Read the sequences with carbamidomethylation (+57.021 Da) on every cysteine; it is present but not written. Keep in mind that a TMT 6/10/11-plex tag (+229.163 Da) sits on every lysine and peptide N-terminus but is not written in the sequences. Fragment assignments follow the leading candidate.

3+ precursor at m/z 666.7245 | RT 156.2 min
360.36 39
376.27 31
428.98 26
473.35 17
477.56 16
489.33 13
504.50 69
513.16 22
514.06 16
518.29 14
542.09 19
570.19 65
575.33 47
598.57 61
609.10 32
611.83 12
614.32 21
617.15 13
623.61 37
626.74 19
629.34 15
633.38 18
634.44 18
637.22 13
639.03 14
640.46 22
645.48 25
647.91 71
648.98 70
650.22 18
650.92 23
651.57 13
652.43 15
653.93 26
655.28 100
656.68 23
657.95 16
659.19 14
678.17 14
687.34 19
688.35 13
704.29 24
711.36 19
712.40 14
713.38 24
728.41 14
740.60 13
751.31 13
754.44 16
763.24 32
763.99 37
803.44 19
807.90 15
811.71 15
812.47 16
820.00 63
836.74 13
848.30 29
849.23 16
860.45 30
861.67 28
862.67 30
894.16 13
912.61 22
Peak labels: 518.29 -> y5, 575.33 -> y6 +G, 704.29 -> y7 +E, 803.44 -> y8 +V, 860.45 -> y9 +G, 754.44 -> b6, 598.57 -> b11^2, 647.91 -> b12^2 +V, 504.50 -> b9-H2O^2, 570.19 -> b10^2 or b4, 912.61 -> b8 or b18^2
Likeliest peptide: GGILAIASLIGVEGGNATR
Estimated probability: 90%
Chemical formula: C84[13C]4H153N24[15N]O27
Theoretical neutral mass: 1997.1472 Da
Matched intensity: 26%
Cleavages seen: 6 of 18
From protein: Serine/threonine-protein kinase mTOR (MTOR, P42345)
Location: 85-103
Species: Homo sapiens
Neutral mass: 1997.152 Da

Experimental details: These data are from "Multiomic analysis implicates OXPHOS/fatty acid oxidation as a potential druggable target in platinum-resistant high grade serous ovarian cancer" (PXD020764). Sample organism: Homo sapiens. The sample: material: cells; health: high grade serous ovarian cancer; extract: acetyl-lysine peptide enrichment (acetylome); multiplexed conditions: cell line pairs (platinum-sensitive and resistant), carboplatin 8 h, 24 h or vehicle, plus bridge channel. Digestion: trypsin. Instrument = Orbitrap Fusion; fragmentation = CID. Low-resolution MS/MS; allow 0.5 m/z on fragment masses.